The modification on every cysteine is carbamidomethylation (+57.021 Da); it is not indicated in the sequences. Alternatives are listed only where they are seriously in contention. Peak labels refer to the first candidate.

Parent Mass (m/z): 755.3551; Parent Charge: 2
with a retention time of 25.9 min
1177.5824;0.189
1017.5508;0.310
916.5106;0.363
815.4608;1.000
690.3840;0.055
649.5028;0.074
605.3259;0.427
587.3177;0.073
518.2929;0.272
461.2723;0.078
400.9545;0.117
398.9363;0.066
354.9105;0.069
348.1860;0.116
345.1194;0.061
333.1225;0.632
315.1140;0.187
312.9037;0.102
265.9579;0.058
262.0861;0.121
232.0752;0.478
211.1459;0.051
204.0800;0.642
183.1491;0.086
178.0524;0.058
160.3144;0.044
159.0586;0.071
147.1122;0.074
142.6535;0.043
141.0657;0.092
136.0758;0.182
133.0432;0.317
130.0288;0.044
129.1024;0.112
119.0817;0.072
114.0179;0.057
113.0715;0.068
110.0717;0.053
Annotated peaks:
- y1, 147.11
- y4, 348.19
- y5, 461.27
- y6, 518.29
- y7, 605.33
- y9, 815.46
- y10, 916.51
- y11, 1017.55
- y12, 1177.58
- b2, 232.08
- b3, 333.12
- y1-H2O, 129.10
- y7-H2O, 587.32
- b3-H2O, 315.11
- a1, 133.04
- a2, 204.08
- internal PI-CO, 183.15
- internal PI, 211.15
- internal TC, 262.09
Candidate peptides:
1. CATCTTPISGLGGSK 99%
Mods: only the fixed ones
Molecular formula: C60H104N18O23S2
Monoisotopic mass: 1508.6963 Da
Precursor error: -0.4 ppm
Order taken from the database: C1-A2, P7-I8, G12-S14

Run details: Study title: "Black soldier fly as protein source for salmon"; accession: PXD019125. The origin of the sample is Salmo salar. Protein digestion was performed with trypsin. MS2 spectra: HCD, acquired on Q Exactive.